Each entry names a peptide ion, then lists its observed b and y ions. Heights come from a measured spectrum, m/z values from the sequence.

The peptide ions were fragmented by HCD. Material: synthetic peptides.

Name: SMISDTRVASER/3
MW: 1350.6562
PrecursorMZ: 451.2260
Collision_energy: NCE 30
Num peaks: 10
175.119 11 y1
219.080 12 b2
359.204 1 y6^2+
409.728 56 y7^2+
462.231 2 y4
467.241 5 y8^2+
510.757 46 y9^2+
561.299 3 y5
567.299 100 y10^2+
632.819 6 y11^2+

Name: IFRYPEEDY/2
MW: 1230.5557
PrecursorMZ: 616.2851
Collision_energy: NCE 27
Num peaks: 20
182.081 100 y1
261.160 12 b2
290.666 1 b4^2+
297.108 83 y2
339.192 5 b5^2+
403.713 16 b6^2+
417.261 34 b3
426.151 6 y3
468.235 17 b7^2+
525.748 58 b8^2+
555.193 2 y4
580.324 37 b4
652.246 17 y5
677.377 6 b5
806.420 52 b6
815.309 9 y6
935.462 74 b7
971.411 32 y7
1050.489 86 b8
1118.479 27 y8

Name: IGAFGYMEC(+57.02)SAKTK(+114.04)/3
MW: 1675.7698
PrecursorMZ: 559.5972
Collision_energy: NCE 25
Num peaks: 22
171.113 45 b2
242.150 33 b3
261.156 23 y1
362.203 18 y2
389.218 10 b4
404.703 20 y6^2+
469.224 9 y7^2+
490.298 17 y3
534.744 18 y8^2+
561.336 27 y4
609.303 24 b6
616.276 23 y9^2+
644.787 30 y10^2+
648.367 55 y5
718.321 38 y11^2+
740.344 14 b7
753.839 46 y12^2+
782.350 100 y13^2+
808.398 50 y6
869.386 13 b8
937.441 41 y7
1068.481 14 y8

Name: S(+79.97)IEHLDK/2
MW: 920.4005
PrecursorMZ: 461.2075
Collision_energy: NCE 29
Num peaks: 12
147.113 88 y1
256.645 5 y4^2+
262.140 39 y2
281.090 6 b2
321.166 11 y5^2+
375.224 38 y3
377.708 11 y6^2+
512.283 82 y4
547.191 3 b4
641.325 100 y5
754.409 14 y6
775.302 6 b6

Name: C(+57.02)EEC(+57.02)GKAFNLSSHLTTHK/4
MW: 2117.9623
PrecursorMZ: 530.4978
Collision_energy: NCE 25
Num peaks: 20
147.113 9 y1
290.081 22 b2
368.709 7 y6^2+
385.219 5 y3
412.225 5 y7^2+
418.157 8 b7^2+
455.741 9 y8^2+
486.267 16 y4
491.691 7 b8^2+
507.547 26 b13^3+
512.283 8 y9^2+
514.279 31 y14^3+
567.623 33 y15^3+
569.304 30 y10^2+
599.351 17 y5
610.637 100 y16^3+
642.838 20 y11^2+
653.651 20 y17^3+
658.293 20 b17^3+
678.357 27 y12^2+

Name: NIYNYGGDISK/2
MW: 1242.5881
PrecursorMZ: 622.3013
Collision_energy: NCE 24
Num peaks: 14
147.113 1 y1
228.134 47 b2
234.145 4 y2
347.229 2 y3
391.198 11 b3
505.241 4 b4
508.738 7 y9^2+
519.277 3 y5
565.280 3 y10^2+
576.299 18 y6
668.304 4 b5
739.362 15 y7
853.405 28 y8
1016.468 100 y9

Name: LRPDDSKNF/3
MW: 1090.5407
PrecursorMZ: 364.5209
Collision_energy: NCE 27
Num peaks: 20
166.086 57 y1
241.640 9 b4^2+
248.132 2 y4^2+
270.192 100 b2
280.129 24 y2
299.153 9 b5^2+
342.669 2 b6^2+
406.717 9 b7^2+
408.224 24 y3
411.685 41 y7^2+
463.738 50 b8^2+
482.272 54 b4
489.736 43 y8^2+
495.256 33 y4
597.299 61 b5
610.283 13 y5
684.331 26 b6
725.310 22 y6
812.426 35 b7
822.363 4 y7